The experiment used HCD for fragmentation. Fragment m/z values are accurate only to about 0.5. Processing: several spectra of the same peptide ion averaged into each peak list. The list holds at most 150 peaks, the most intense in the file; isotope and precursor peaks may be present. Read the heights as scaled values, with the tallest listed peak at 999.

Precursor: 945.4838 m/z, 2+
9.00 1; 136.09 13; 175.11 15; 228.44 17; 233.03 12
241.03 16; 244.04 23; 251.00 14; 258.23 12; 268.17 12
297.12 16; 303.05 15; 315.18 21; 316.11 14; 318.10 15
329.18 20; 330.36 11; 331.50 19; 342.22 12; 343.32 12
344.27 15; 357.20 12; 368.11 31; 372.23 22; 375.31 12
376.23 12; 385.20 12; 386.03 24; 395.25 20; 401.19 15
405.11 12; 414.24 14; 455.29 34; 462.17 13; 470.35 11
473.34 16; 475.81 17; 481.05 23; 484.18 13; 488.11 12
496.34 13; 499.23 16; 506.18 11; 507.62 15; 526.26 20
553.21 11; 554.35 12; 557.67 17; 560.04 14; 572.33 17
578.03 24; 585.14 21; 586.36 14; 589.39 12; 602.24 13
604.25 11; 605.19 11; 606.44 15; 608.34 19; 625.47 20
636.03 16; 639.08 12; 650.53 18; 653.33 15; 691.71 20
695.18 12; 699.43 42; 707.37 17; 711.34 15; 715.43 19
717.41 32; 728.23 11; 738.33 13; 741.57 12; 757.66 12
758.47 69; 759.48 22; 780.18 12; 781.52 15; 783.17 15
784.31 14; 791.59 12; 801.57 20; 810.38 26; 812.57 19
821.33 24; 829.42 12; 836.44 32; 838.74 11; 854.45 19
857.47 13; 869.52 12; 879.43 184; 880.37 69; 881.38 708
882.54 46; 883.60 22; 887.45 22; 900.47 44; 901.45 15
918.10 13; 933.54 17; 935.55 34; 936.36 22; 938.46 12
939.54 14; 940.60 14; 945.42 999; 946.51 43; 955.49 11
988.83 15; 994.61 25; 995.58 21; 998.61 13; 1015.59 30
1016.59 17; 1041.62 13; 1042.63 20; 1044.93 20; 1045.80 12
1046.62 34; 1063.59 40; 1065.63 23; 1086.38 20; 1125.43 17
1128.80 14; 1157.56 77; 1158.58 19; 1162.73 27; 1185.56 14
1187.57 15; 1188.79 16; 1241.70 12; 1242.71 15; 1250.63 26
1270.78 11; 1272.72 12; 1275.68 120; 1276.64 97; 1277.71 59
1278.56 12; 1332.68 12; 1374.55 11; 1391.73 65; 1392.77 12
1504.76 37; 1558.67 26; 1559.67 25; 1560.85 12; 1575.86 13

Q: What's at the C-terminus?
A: Lysine, written K.

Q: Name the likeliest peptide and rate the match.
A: ENAALNDVQVEVNYAIK
Estimated confidence: very high

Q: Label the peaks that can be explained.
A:
244.04	b2
297.12	b3-H2O
315.18	b3
368.11	b4-H2O
499.23	b5
608.34	y5
707.37	y6
711.34	b7-NH3
810.38	b8-NH3
836.44	y7
881.38	y16^2+
935.55	y8
936.36	y8 13C
1046.62	y9-NH3
1063.59	y9
1162.73	y10
1277.71	y11
1278.56	y11 13C
1391.73	y12
1392.77	y12 13C
1504.76	y13

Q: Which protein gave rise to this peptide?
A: N-acetylneuraminic acid outer membrane channel protein NanC (nanC, P69856), residues 71 to 87.

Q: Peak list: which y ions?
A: y5, y6, y7, y8, y9, y10, y11, y12, y13 and y16.